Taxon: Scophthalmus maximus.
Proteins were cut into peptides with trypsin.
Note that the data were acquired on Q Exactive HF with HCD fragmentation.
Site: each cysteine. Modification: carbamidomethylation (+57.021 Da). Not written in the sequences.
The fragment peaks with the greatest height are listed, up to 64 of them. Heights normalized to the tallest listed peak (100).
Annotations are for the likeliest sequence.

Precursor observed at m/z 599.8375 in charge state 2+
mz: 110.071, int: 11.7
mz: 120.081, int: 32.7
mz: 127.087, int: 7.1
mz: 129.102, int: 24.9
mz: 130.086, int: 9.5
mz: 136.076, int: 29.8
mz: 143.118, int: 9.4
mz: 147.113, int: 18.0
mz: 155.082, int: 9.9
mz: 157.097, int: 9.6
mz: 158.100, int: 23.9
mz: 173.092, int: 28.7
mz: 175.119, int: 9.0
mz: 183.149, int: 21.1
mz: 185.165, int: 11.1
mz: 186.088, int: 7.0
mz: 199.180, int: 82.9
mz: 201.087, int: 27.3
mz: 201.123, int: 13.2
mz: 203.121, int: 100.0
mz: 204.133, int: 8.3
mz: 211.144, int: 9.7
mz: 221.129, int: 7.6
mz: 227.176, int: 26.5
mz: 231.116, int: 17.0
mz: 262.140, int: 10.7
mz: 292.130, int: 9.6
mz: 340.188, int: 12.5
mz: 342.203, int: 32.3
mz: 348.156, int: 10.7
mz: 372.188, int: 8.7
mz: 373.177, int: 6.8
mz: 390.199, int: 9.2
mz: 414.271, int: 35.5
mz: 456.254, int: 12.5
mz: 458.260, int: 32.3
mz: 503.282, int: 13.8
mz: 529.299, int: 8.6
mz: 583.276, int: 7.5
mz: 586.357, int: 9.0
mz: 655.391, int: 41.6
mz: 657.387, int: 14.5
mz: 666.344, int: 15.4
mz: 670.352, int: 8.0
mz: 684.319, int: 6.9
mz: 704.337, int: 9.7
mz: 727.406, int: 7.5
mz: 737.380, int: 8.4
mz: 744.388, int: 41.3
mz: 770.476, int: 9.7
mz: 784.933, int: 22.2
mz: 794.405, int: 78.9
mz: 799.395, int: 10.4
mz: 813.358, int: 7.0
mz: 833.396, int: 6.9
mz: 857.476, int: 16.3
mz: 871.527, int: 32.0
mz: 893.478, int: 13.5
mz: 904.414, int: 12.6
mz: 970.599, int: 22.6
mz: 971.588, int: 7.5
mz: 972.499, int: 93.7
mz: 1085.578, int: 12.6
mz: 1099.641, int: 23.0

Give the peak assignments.
147.113 (y_1), 204.133 (y_2), 414.271 (y_4), 529.299 (y_5), 744.388 (y_7), 857.476 (y_8), 972.499 (y_9), 1085.578 (y_10), 227.176 (b_2), 342.203 (b_3), 129.102 (y_1-18), 130.086 (y_1-17), 199.180 (a_2)

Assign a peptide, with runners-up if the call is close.
IIDISQDPLGK, 99%
Looks chimeric with: MVDGSPIEVTLAKPVDK (3+, m/z 600.33): 231.116 (b_2), 262.140 (y_2), 458.260 (y_4), 586.357 (y_5), 770.476 (y_7), 871.527 (y_8), 970.599 (y_9), 1099.641 (y_10)